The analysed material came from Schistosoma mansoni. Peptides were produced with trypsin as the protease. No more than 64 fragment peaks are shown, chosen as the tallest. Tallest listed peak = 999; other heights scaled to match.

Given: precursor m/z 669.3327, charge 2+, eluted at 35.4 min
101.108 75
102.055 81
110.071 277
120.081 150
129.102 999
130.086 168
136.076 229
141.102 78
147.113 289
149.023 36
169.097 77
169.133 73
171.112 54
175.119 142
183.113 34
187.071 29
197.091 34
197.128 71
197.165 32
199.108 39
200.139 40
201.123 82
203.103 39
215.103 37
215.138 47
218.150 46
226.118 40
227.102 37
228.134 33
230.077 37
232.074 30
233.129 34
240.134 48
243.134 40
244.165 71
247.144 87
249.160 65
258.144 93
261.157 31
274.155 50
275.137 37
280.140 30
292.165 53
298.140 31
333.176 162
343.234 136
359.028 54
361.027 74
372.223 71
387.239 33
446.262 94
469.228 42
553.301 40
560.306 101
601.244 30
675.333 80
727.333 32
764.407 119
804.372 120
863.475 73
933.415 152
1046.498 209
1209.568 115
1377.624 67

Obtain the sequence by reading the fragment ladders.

Precursor (2+) at m/z 669.3327: neutral mass 1336.651 Da.

y series, read from the C-terminus, starting from water plus a proton (19.018):
y1 147.113: +128.095 = K
y(n) 333.176: +186.063 = possibly W, or A + D, or E + G (order not shown)
y(n) 446.262: +113.086 = L/I
y(n) 560.306: +114.044 = N
y(n) 675.333: +115.027 = D
y(n) 804.372: +129.039 = E
y(n) 933.415: +129.043 = E
y(n) 1046.498: +113.083 = L/I
y(n) 1209.568: +163.070 = Y
Delta mass, final y ion to intact peptide (MH+): 128.09 = K

Combined: KYLEEDNL{186.063}K. These steps give only the mass of each gap. L is written for L/I.

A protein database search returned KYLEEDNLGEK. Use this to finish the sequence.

186.063: GE, 186.064 by calculation
Peptide mass: 1336.651 Da (calculated).

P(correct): 99%
Marked peaks:
101.108 a1
102.055 immonium E
129.102 y1-H2O
130.086 y1-NH3
136.076 immonium Y
147.113 y1
258.144 y2-H2O
274.155 b2-H2O
275.137 b2-NH3
292.165 b2
333.176 y3
387.239 b3-H2O
446.262 y4
560.306 y5
675.333 y6
804.372 y7
933.415 y8
1046.498 y9
1209.568 y10